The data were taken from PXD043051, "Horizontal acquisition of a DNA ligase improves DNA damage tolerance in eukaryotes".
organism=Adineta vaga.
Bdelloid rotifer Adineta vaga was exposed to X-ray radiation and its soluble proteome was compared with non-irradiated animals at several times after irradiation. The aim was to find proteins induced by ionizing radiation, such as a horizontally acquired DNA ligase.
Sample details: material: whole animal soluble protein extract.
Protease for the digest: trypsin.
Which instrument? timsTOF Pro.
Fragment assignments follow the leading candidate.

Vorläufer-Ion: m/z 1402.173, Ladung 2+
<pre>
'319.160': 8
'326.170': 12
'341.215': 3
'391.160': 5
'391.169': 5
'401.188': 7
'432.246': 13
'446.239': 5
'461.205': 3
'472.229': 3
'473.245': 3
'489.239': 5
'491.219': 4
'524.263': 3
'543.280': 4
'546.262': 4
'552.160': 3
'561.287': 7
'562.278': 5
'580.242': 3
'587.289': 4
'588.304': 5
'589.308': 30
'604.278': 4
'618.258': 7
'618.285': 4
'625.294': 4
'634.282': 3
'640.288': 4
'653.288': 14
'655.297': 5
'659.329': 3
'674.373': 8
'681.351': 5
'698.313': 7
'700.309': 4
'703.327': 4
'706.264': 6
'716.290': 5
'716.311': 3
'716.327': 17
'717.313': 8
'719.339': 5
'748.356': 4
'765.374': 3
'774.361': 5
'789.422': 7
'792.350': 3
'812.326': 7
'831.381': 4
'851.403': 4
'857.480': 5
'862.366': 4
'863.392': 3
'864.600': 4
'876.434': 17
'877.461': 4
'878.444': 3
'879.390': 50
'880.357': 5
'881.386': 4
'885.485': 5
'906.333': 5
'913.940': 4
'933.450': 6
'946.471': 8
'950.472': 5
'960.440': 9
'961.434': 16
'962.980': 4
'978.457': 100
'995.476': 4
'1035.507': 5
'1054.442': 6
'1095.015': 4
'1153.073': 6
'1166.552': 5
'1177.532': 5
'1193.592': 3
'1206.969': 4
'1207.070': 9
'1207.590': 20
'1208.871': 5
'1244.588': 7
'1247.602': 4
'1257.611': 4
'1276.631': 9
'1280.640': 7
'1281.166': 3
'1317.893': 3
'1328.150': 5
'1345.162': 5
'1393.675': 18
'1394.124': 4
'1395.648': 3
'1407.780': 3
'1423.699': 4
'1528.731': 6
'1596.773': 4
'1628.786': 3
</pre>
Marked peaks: [(319.160, "y_3"), (326.170, "int PEV"), (391.160, "b_3"), (432.246, "y_4"), (489.239, "int PEVY"), (543.280, "y_5-H2O"), (561.287, "y_5"), (588.304, "int PEVYV"), (674.373, "y_6"), (698.313, "b_6-H2O"), (716.327, "b_6"), (862.366, "b_7-NH3"), (876.434, "y_8"), (879.390, "b_7"), (960.440, "b_8-H2O"), (961.434, "b_8-NH3"), (962.980, "y_17++"), (978.457, "b_8"), (1035.507, "y_18-H2O++"), (1257.611, "b_11-H2O"), (1280.640, "y_22++"), (1393.675, "prec-NH3++"), (1528.731, "y_13")]
Leading candidate: DQFPEVYVPTVFENYVSDIEIDGK - 90%
Mods: none; Molecular formula: C129H187N27O43; Intensity explained: 45%; Cleavages seen: 11 of 23; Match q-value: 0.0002; Order not fixed by the main ion series: D1-Q2, P4-V6, P9-V11, F12-V16, S17-D18, D22-K24